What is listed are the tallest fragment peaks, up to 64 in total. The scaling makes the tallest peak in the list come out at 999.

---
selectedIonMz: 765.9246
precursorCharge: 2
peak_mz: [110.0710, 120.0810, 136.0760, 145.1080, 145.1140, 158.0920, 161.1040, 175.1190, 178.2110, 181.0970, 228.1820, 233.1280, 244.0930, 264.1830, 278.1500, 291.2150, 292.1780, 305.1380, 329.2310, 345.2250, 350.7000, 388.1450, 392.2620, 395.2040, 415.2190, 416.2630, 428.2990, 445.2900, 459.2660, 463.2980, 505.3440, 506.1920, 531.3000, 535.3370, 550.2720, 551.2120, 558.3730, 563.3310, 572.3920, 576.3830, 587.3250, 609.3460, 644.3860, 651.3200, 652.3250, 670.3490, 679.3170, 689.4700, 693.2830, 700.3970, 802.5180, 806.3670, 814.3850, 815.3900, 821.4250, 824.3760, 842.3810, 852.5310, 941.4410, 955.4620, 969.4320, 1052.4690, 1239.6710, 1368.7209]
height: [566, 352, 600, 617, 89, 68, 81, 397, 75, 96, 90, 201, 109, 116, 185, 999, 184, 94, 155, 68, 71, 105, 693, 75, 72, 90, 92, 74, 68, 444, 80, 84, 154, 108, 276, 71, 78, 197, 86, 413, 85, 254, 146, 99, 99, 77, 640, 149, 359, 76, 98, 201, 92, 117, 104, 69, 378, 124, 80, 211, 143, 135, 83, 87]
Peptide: [iTRAQ4plex]-FSGNEYILATK[iTRAQ4plex] (0.99)
Modifications: an iTRAQ 4-plex tag on the N-terminus and an iTRAQ 4-plex tag on K11
Elemental formula: C65[13C]6H111N15[15N]2O20
Calculated monoisotopic mass: 1529.8333 Da
Mass error: +0.9 ppm
Explained intensity: 56%
Cleavages seen: 8 of 10
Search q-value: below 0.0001
Neutral mass: 1529.835 Da
Order taken from the database: S2-N4
Ion assignments:
  120.0810 imm F
  136.0760 imm Y
  145.1080 intact tag
  244.0930 NE internal
  264.1830 a(1)+
  291.2150 y(1)+
  292.1780 b(1)+
  388.1450 SGNE internal
  392.2620 y(2)+
  445.2900 y(3)-H2O+
  463.2980 y(3)+
  550.2720 b(4)+
  558.3730 y(4)-H2O+
  576.3830 y(4)+
  651.3200 a(5)+
  679.3170 b(5)+
  689.4700 y(5)+
  814.3850 a(6)+
  824.3760 b(6)-H2O+
  842.3810 b(6)+
  852.5310 y(6)+
  955.4620 b(7)+
  1239.6710 y(10)+

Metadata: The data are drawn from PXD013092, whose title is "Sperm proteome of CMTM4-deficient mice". The sample analysed here came from Mus musculus. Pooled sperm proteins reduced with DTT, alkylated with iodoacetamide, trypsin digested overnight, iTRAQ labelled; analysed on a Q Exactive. Experimental condition: material: sperm; itraq mix: Cmtm4 knockout and wild type. Digestion of the proteins employed trypsin. The data come from Q Exactive.